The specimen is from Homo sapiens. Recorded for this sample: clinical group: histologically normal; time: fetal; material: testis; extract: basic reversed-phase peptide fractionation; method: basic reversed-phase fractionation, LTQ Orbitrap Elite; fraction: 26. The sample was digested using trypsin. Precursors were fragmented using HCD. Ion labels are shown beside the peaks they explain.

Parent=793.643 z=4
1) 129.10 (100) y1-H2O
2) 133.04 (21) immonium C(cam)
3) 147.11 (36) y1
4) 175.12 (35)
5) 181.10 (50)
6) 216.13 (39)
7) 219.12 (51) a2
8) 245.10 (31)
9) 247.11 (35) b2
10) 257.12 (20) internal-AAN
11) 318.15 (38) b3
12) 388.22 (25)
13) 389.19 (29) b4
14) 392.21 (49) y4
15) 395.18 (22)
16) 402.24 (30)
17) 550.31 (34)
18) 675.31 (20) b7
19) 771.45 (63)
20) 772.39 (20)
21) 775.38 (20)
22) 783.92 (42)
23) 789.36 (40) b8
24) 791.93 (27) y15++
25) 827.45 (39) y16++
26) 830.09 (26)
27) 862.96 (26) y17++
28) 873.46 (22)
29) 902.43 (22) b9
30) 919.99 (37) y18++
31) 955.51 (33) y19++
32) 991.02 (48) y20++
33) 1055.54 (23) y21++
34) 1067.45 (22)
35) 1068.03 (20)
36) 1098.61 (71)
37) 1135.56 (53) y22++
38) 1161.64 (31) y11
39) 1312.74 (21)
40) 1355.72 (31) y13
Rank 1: M[Oxidation]VAAATNNLC[Carbamidomethyl]EAANAAVQGHASQEKLISSAK
Reliability: 0.99
Other contenders: none close
PTMs: oxidation on M1 and carbamidomethylation on C10; Molecular formula: C130H219N41O47S2; Calculated mass: 3170.5448 Da; Share of listed intensity explained: 58%; From protein: Talin-1 (TLN1, Q9Y490); Position in protein: 2399-2429; Species: Homo sapiens